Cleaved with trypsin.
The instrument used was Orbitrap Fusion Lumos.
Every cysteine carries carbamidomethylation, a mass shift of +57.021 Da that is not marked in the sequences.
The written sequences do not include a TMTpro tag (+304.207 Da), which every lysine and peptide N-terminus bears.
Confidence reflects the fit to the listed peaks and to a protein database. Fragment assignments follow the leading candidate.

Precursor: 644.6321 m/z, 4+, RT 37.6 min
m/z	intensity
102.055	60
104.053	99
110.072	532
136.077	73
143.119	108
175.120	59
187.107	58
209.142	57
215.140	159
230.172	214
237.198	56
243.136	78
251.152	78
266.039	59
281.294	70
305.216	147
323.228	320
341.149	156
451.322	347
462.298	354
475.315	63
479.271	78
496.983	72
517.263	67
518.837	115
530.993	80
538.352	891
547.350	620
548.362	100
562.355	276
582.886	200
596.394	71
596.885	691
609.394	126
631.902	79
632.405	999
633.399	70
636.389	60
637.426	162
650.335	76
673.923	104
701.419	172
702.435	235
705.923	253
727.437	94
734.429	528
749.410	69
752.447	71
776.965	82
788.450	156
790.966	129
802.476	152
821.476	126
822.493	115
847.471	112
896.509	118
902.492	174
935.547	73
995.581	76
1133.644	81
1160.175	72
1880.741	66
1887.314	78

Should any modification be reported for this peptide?
Yes; oxidation on M8.

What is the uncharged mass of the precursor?
The expression (m/z − 1.00728) × 4 evaluates to 2574.499 Da.

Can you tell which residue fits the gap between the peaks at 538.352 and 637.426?
The gap comes to 99.074. The residue that fits is valine (V), residue mass 99.068.

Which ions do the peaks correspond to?
| m/z | ion |
|---|---|
| 451.322 | y1+ +K |
| 538.352 | y2+ +S |
| 637.426 | y3+ +V |
| 752.447 | y4+ +D |
| 896.509 | y6+ +GS |
| 995.581 | y7+ +V |
| 462.298 | b3++ +KAD |
| 518.837 | b4++ +I |
| 547.350 | b5++ +G |
| 596.885 | b6++ +V |
| 632.405 | b7++ +A |
| 705.923 | b8++ +M(ox) |
| 734.429 | b9++ +G |
| 790.966 | b10++ +I |
| 821.476 | y5-H2O+ |
| 187.107 | internal VS |
| 104.053 | Imm-M |
| 305.216 | tag ion |

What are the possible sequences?
KADIGVAM(ox)GIVGSDVSK
Confidence: high, 99%
Probably mixed in: AVSPENMVTYSK, 3+, precursor 645.36. Ions: b3+ 562.355, y3+ 701.419, b5+ 788.450, b6+ 902.492